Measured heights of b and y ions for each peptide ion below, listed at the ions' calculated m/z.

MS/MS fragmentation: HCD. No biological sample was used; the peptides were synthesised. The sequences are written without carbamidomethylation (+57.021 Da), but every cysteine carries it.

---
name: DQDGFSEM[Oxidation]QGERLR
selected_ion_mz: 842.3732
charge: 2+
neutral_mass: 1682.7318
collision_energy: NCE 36
data:
  175.119: 100  # y1
  244.093: 55  # b2
  288.203: 40  # y2
  359.120: 20  # b3
  416.141: 25  # b4
  444.304: 35  # y3
  453.235: 5  # y7 2+
  563.210: 5  # b5
  630.368: 10  # y5
  663.317: 95  # y11 2+
  758.427: 10  # y6
  784.860: 35  # y13 2+

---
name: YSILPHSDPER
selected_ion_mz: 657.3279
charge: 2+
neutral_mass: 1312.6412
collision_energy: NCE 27
data:
  175.119: 6  # y1
  251.103: 10  # b2
  364.187: 26  # b3
  370.670: 10  # y6 2+
  401.214: 41  # y3
  419.196: 40  # y7 2+
  475.738: 11  # y8 2+
  477.271: 8  # b4
  516.241: 2  # y4
  532.280: 5  # y9 2+
  575.796: 6  # y10 2+
  603.273: 10  # y5
  740.332: 6  # y6
  798.414: 1  # b7
  837.385: 100  # y7
  913.441: 11  # b8
  950.469: 10  # y8
  1063.553: 3  # y9

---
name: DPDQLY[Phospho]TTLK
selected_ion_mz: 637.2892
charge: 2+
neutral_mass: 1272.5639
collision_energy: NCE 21
data:
  147.113: 26  # y1
  213.087: 18  # b2
  260.197: 9  # y2
  328.114: 41  # b3
  361.245: 4  # y3
  456.173: 59  # b4
  462.292: 21  # y4
  473.736: 4  # y7 2+
  531.249: 47  # y8 2+
  569.257: 59  # b5
  579.776: 66  # y9 2+
  705.322: 100  # y5
  812.286: 10  # b6
  818.406: 94  # y6
  913.334: 3  # b7
  946.465: 20  # y7
  1014.382: 5  # b8
  1061.491: 32  # y8
  1127.466: 17  # b9

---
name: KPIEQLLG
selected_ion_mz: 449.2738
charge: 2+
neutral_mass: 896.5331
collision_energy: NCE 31
data:
  189.123: 23  # y2
  226.155: 4  # b2
  298.674: 8  # b5 2+
  339.239: 12  # b3
  468.282: 7  # b4
  596.340: 66  # b5
  709.424: 100  # b6

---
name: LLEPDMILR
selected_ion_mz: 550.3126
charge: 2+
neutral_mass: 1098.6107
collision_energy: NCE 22
data:
  175.119: 4  # y1
  227.175: 63  # b2
  288.203: 8  # y2
  356.218: 36  # b3
  372.707: 11  # y6 2+
  401.287: 5  # y3
  437.229: 14  # y7 2+
  493.771: 3  # y8 2+
  532.328: 3  # y4
  647.354: 2  # y5
  744.407: 100  # y6
  873.450: 57  # y7
  986.534: 5  # y8

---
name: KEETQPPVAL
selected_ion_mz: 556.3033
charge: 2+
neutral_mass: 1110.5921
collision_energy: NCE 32
data:
  132.102: 42  # y1
  203.139: 62  # y2
  258.145: 2  # b2
  302.207: 2  # y3
  308.650: 12  # b5 2+
  357.177: 37  # b6 2+
  387.187: 5  # b3
  399.260: 10  # y4
  405.703: 14  # b7 2+
  455.237: 2  # b8 2+
  496.313: 81  # y5
  616.294: 100  # b5
  713.346: 19  # b6
  810.399: 2  # b7
  909.468: 61  # b8
  980.505: 21  # b9

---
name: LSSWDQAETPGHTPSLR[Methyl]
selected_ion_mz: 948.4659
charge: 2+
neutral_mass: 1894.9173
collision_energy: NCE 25
data:
  189.135: 8  # y1
  486.303: 41  # y4
  587.351: 31  # y5
  589.262: 8  # b5
  654.339: 9  # y12 2+
  711.852: 7  # y13 2+
  717.320: 8  # b6
  788.357: 18  # b7
  804.892: 9  # y14 2+
  848.408: 11  # y15 2+
  878.484: 100  # y8
  979.532: 47  # y9
  1018.448: 17  # b9
  1108.575: 32  # y10
  1179.612: 11  # y11
  1309.581: 10  # b12
  1410.628: 11  # b13

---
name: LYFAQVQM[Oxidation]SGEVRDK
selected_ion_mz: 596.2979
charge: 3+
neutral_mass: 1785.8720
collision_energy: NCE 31
data:
  147.113: 4  # y1
  262.140: 2  # y2
  277.155: 43  # b2
  418.241: 11  # y3
  424.223: 7  # b3
  469.224: 1  # y8 2+
  517.309: 12  # y4
  533.253: 8  # y9 2+
  582.788: 19  # y10 2+
  623.319: 1  # b5
  646.352: 3  # y5
  646.817: 23  # y11 2+
  682.335: 52  # y12 2+
  703.373: 11  # y6
  755.870: 100  # y13 2+
  790.405: 25  # y7
  837.401: 22  # y14 2+
  937.441: 21  # y8
  1065.499: 27  # y9
  1164.568: 16  # y10
  1292.626: 1  # y11

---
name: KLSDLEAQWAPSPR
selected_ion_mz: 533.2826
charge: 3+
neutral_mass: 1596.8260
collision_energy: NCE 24
data:
  228.632: 17  # y4 2+
  264.150: 6  # y5 2+
  272.172: 1  # y2
  343.690: 2  # b6 2+
  357.190: 3  # y6 2+
  359.204: 2  # y3
  379.208: 5  # b7 2+
  421.219: 1  # y7 2+
  443.237: 4  # b8 2+
  444.245: 1  # b4
  456.257: 100  # y4
  527.294: 24  # y5
  536.277: 12  # b9 2+
  557.329: 4  # b5
  571.796: 7  # b10 2+
  686.372: 13  # b6
  713.373: 21  # y6
  757.409: 7  # b7
  841.432: 1  # y7
  885.468: 25  # b8
  1071.547: 4  # b9
  1142.584: 3  # b10